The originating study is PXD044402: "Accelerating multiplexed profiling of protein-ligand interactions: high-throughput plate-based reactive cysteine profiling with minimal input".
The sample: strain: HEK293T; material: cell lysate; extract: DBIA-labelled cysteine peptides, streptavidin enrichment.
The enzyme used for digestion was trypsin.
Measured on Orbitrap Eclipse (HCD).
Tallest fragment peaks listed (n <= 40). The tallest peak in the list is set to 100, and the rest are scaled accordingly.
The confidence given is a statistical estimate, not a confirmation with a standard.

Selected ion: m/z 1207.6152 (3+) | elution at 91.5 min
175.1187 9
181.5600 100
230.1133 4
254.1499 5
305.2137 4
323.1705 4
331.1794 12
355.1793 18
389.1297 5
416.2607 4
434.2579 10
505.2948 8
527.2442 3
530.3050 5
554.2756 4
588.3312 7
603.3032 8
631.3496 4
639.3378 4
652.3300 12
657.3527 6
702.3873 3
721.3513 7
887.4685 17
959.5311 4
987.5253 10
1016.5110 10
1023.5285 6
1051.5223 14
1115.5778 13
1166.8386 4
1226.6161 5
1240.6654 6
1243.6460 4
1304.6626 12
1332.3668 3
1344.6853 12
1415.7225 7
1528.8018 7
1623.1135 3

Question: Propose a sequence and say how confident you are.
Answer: (+304.21)-VREAMC(+57.02)PGVSGEDSSLLLATQVEGQATNLQR
Conf.: almost certain, 99%

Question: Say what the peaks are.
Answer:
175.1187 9 y1
181.5600 100 ?
230.1133 4 ?
254.1499 5 internal-PGV
305.2137 4 intact tag
323.1705 4 ?
331.1794 12 ?
355.1793 18 ?
389.1297 5 internal-MC(+57.02)P
416.2607 4 y3
434.2579 10 ?
505.2948 8 ?
527.2442 3 internal-PGVSGE
530.3050 5 y4
554.2756 4 ?
588.3312 7 ?
603.3032 8 b8^2+
631.3496 4 y5
639.3378 4 ?
652.3300 12 ?
657.3527 6 ?
702.3873 3 y6
721.3513 7 ?
887.4685 17 y8
959.5311 4 ?
987.5253 10 ?
1016.5110 10 y9
1023.5285 6 ?
1051.5223 14 ?
1115.5778 13 y10
1166.8386 4 ?
1226.6161 5 y11-NH3
1240.6654 6 ?
1243.6460 4 y11
1304.6626 12 b9
1332.3668 3 ?
1344.6853 12 y12
1415.7225 7 y13
1528.8018 7 y14
1623.1135 3 ?

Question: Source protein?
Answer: Junction plakoglobin (JUP, P14923), residues 85 to 115.

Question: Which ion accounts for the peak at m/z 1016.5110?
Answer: m/z 1016.5110 corresponds to y9, i.e. the last 9 residues (EGQATNLQR), charge 1+.